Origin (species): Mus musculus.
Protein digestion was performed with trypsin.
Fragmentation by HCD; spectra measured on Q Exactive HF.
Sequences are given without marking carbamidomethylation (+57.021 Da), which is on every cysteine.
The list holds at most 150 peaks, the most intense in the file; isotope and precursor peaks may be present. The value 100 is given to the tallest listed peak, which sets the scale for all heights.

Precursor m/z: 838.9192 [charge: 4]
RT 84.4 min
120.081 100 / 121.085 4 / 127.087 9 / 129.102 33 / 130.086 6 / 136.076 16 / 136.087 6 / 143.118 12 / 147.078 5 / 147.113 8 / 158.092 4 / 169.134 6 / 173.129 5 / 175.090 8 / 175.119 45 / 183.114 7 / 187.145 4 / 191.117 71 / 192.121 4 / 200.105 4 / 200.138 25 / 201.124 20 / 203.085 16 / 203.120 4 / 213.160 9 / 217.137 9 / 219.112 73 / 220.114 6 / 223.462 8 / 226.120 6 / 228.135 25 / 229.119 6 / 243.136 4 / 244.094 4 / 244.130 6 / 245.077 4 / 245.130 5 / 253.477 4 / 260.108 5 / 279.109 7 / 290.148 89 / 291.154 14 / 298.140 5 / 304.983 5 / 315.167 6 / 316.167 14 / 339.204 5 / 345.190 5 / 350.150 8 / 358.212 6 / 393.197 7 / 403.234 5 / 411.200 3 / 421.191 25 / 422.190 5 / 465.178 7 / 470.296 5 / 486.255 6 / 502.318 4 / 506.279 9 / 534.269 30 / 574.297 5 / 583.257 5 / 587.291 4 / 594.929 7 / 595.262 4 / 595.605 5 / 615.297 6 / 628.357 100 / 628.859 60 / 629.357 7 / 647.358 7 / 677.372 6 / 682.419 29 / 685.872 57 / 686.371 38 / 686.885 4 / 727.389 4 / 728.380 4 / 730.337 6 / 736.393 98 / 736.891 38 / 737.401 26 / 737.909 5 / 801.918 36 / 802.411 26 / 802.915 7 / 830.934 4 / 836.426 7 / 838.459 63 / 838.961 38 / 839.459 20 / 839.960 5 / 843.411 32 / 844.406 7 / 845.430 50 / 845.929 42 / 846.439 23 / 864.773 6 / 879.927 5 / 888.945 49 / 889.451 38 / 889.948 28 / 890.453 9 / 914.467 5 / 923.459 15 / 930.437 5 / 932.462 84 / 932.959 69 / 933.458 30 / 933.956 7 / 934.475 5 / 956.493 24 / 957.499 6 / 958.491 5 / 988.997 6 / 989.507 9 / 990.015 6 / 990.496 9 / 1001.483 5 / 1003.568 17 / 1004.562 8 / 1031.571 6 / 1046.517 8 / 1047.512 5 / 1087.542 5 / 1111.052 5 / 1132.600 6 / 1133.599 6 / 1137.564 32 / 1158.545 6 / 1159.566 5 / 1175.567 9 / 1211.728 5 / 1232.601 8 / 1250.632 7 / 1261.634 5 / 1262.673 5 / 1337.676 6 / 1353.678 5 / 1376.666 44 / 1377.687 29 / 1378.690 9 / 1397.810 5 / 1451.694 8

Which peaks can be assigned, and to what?
- y1 +R, 175.119
- y6, 682.419
- y12(2+), 628.357
- y13(2+) +N[Deamidated], 685.872
- y14(2+) +T, 736.393
- y15(2+) +M, 801.918
- y16(2+) +S, 845.430
- y17(2+) +S, 888.945
- y18(2+) +S, 932.462
- y19(2+) +I, 988.997
- y20(2+) +D, 1046.517
- y21(2+) +E, 1111.052
- y22(2+) +E, 1175.567
- y25(2+) +DKL, 1353.678
- b2 +AF, 219.112
- b3 +A, 290.148
- b4 +M, 421.191
- b5 +I, 534.269
- b6 +I, 647.358
- b9 +DKL, 1003.568
- b10 +E, 1132.600
- b11 +E, 1261.634
- b12 +D, 1376.666
- b26(3+), 923.459
- y1-17, 158.092
- y13-17(2+), 677.372
- y14-18(2+), 727.389
- y16-18(2+), 836.426
- y17-18(2+), 879.927
- a2, 191.117
- a4, 393.197
- a5, 506.279
- internal IS-28, 173.129
- internal AM-28, 175.090
- internal IS-18, 183.114
- internal IS, 201.124
- internal AM, 203.085
- internal MI-28, 217.137
- internal ID, 229.119
- internal DK, 244.130
- internal ED, 245.077
- internal MI, 245.130
- internal AMI, 316.167
- internal FAM, 350.150
- internal MII, 358.212
- internal IIDK, 470.296
- internal DKLE, 486.255
- imm F, 120.081
- imm F iso1, 121.085
- a2 iso1, 192.121
- b2 iso1, 220.114
- b3 iso1, 291.154
- b4 iso1, 422.190
- y12(2+) iso1, 628.859
- y12(2+) iso2, 629.357
- y13(2+) iso1, 686.371
- y14(2+) iso1, 736.891
- y16(2+) iso1, 845.929
- y17(2+) iso1, 889.451
- y17(2+) iso2, 889.948
- y17(2+) iso3, 890.453
- y18(2+) iso1, 932.959
- y18(2+) iso2, 933.458
- y18(2+) iso3, 933.956
- y19(2+) iso1, 989.507
- y19(2+) iso2, 990.015
- b10 iso1, 1133.599

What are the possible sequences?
{"AFAMIIDKLEEDISSSMTN[Deamidated]STAASRPPVTLR": "98%"}